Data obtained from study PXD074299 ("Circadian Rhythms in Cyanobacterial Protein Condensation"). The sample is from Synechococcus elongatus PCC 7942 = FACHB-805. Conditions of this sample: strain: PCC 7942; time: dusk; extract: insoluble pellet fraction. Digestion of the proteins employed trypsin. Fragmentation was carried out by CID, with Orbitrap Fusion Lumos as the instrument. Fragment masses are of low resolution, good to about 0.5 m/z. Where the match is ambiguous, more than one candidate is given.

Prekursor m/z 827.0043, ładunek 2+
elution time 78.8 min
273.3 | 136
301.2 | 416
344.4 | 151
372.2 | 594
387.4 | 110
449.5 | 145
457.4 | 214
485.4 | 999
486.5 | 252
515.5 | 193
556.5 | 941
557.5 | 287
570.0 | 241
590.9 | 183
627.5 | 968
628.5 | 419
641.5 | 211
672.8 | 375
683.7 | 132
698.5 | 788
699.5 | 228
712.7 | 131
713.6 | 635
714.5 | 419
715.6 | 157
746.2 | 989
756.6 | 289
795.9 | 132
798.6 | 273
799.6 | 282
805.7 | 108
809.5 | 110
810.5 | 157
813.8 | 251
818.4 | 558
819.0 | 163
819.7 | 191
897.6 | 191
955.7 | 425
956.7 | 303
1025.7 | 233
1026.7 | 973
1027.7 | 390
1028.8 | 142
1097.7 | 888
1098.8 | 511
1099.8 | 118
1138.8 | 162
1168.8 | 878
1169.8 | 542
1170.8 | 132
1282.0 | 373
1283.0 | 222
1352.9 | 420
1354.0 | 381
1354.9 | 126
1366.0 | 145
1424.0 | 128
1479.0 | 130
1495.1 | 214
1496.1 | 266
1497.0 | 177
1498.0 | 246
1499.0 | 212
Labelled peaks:
- y3 +VLR, 387.4
- y4 +Q, 515.5
- y6 +QL, 756.6
- y8 +QA, 955.7
- y9 +A, 1026.7
- y10 +A, 1097.7
- y11 +A, 1168.8
- y12 +L, 1282.0
- y12(2+), 641.5
- y13 +A, 1352.9
- b1 +[TMT6plex]-A, 301.2
- b2 +A, 372.2
- b3 +L, 485.4
- b4 +A, 556.5
- b5 +A, 627.5
- b6 +A, 698.5
- b8 +QA, 897.6
- b9 +Q, 1025.7
- b10 +L, 1138.8
- b12 +QV, 1366.0
- b13 +L, 1479.0
- a1, 273.3
- a2, 344.4
- a3, 457.4
- a7, 798.6
- b7-NH3 or y7-H2O, 809.5
- prec-H2O(2+), 818.4
- b3+i, 486.5
- b4+i, 557.5
- b6+i, 699.5
- y8+i, 956.7
- y9+i, 1027.7
- y10+i, 1098.8
- y11+i, 1169.8
- y12+i, 1283.0
- y13+i, 1354.0
Assignment: [TMT6plex]-AALAAAQAQLQVLR (99%)
PTMs: a TMT 6/10/11-plex tag on the N-terminus
Formula: C70[13C]4H130N21[15N]O20
Precursor error: +0.3 ppm
Matched intensity: 68%
Bonds covered: 12 of 13